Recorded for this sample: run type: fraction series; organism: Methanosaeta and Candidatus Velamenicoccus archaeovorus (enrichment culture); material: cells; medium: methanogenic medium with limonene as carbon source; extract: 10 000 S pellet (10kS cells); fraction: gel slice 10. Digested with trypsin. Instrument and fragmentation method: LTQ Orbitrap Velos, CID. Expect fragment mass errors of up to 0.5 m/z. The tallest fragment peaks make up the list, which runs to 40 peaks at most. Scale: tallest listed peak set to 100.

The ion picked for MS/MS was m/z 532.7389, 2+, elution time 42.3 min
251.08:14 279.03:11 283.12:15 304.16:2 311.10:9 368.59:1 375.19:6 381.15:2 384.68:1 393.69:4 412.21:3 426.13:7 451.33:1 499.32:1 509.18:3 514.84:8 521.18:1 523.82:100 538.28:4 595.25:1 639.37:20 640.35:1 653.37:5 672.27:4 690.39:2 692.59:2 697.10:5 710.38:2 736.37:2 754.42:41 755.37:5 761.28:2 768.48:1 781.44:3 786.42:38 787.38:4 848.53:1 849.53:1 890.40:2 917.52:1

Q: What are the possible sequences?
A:
  DYFTYAER | 99%

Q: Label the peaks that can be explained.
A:
- 251.08: a2
- 279.03: b2
- 304.16: y2
- 311.10: y5-H2O(2+)
- 375.19: y3
- 393.69: y6(2+)
- 426.13: b3
- 509.18: b4-H2O
- 523.82: precursor-H2O(2+)
- 538.28: y4
- 639.37: y5
- 640.35: y5 13C
- 672.27: b5-H2O
- 761.28: b6
- 786.42: y6
- 787.38: y6 13C
- 890.40: b7

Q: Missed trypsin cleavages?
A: Zero.

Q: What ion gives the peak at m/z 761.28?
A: The signal at m/z 761.28 is annotated b6: the first 6 residues (DYFTYA), charge 1+.

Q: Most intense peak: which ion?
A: m/z 523.82 represents precursor-H2O(2+), namely the whole peptide after loss of water.

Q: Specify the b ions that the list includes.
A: b2, b3, b6 and b7.